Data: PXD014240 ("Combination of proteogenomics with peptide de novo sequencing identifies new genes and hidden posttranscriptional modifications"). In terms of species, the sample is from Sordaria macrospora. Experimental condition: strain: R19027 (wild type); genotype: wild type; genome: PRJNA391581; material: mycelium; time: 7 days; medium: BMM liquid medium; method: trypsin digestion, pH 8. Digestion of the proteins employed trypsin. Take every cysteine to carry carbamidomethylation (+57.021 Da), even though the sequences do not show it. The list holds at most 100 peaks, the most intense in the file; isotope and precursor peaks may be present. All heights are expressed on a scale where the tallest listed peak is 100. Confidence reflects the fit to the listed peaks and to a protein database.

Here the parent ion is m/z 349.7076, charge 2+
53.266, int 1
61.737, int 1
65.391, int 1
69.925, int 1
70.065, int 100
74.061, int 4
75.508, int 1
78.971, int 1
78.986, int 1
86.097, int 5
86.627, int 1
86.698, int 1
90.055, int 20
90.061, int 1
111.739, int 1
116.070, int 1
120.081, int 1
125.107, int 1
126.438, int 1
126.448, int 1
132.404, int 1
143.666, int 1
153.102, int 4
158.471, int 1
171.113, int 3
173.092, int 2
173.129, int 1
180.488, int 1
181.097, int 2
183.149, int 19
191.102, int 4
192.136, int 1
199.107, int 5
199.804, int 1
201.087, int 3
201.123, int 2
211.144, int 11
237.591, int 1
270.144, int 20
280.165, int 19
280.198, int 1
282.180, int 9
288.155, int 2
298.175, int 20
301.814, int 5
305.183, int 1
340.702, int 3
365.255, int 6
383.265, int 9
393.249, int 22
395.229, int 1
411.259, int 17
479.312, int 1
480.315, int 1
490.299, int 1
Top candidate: PISIPTA
P(correct): 98%
Modified residues: none; Molecular formula: C32H55N7O10; Theoretical neutral mass: 697.4010 Da; Precursor mass error: -0.6 ppm; Intensity explained: 88%; Bonds covered: 5 of 6; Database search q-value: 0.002; Protein: Putative tetrahydroxynaphthalene reductase (teh, A7DWM4); Residues: 2-8; Order not fixed by the main ion series: P1-I2
Peak identities: 70.065 (immonium P), 74.061 (immonium T), 86.097 (immonium L/I), 90.055 (y1), 171.113 (int PT-CO), 173.092 (y2-H2O), 173.129 (int IS-CO), 181.097 (int PT-H2O), 183.149 (a2), 191.102 (y2), 199.107 (int PT), 201.123 (int IS), 211.144 (b2), 270.144 (y3-H2O), 280.165 (b3-H2O), 288.155 (y3), 298.175 (b3), 340.702 (precursor-H2O 2+), 383.265 (a4), 393.249 (b4-H2O), 411.259 (b4), 490.299 (b5-H2O)